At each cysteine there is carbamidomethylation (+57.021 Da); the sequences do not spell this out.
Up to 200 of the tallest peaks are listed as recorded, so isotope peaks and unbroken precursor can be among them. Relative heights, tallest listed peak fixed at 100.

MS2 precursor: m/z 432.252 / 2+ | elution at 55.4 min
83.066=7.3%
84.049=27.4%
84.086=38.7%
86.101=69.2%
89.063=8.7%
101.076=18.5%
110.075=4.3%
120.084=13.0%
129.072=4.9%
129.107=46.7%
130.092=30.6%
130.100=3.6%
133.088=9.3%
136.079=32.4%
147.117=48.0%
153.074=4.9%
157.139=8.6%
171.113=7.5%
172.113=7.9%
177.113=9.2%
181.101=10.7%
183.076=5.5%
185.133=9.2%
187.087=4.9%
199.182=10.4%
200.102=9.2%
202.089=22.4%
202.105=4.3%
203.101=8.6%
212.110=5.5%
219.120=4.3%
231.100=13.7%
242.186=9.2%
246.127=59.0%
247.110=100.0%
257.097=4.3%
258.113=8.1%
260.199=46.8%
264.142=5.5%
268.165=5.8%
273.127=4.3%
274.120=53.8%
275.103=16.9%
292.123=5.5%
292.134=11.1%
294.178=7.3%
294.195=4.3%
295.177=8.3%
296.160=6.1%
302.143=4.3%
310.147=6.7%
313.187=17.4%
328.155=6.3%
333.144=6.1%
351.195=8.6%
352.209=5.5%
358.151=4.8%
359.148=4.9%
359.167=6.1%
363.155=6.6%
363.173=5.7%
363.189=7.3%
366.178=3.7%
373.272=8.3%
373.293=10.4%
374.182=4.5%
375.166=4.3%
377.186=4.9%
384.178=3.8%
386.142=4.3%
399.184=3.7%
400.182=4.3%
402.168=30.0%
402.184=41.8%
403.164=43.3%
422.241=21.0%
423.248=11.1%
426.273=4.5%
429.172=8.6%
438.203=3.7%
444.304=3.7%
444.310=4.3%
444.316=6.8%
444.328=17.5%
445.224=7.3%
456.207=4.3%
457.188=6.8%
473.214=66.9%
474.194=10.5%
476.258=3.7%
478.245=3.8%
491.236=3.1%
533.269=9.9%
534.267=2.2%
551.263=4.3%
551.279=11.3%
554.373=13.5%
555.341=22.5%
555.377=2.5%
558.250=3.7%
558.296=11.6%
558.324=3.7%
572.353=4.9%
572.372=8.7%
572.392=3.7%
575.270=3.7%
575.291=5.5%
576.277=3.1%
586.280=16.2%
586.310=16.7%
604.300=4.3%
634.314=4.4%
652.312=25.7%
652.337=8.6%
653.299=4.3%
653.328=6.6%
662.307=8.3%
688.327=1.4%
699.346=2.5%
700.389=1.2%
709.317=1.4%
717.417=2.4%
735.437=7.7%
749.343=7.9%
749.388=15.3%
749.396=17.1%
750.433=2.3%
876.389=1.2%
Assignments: b4-H2O at 473.214, b2-H2O at 274.120, y2 at 260.199, b3-NH3 at 403.164, b3-H2O at 402.184, y5-NH3 at 555.341, int(QAL) at 313.187, b2-NH3 at 275.103, b5-H2O at 586.310, b2 at 292.134, b4-NH3 at 474.194, y2-H2O at 242.186, y5 at 572.372, y3 at 373.272, y6 at 735.437, y4 at 444.316, b5 at 604.300
Leading candidate: QYQALLK
Estimated confidence: 0.85
Modifications: none
Formula: C40H66N10O11
Theoretical neutral mass: 862.4913 Da
Matched intensity: 25%
Bonds covered: 5 of 6
Protein match: ATP-dependent protease ATPase subunit HslU (hslU, O25254)
Position in protein: 354-360
Taxon: Helicobacter pylori
Observed mass: 862.489 Da
Order taken from the database: L6-K7

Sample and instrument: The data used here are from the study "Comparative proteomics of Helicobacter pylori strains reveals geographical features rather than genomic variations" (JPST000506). Conditions of this sample: organism: Helicobacter pylori. Proteolysis: trypsin.